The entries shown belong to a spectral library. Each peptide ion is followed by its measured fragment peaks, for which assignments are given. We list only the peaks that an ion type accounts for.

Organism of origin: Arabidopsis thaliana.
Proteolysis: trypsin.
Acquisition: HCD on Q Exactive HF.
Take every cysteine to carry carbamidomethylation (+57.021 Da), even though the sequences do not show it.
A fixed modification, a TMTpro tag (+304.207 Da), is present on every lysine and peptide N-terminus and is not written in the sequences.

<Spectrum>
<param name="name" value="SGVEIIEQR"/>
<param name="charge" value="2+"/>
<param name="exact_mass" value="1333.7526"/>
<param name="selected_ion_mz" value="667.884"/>
<mz_values>101.071 102.055 112.087 158.092 175.119 285.166 286.152 303.177 305.214 392.246 399.223 432.219 449.268 520.341 528.275 545.302 548.335 649.386 658.387 677.378 762.467 787.436 790.462 903.546 943.521 1032.589</mz_values>
<intensity_values>9 16 13 19 85 6 17 100 24 13 5 9 11 7 5 8 15 6 30 68 6 5 40 13 14 13</intensity_values>
<label>"imm Q" "imm E" "imm R-NH3" "y1-NH3" "y1" "y2-H2O" "y2-NH3" "y2" "whole tag" "b1" "int(GVEI)" "y3" "b2" "a3" "y4-NH3" "y4" "b3" "a4" "y5" "b4" "a5" "y6" "b5" "b6" "y8" "b7"</label>
</Spectrum>
Estimated confidence: confident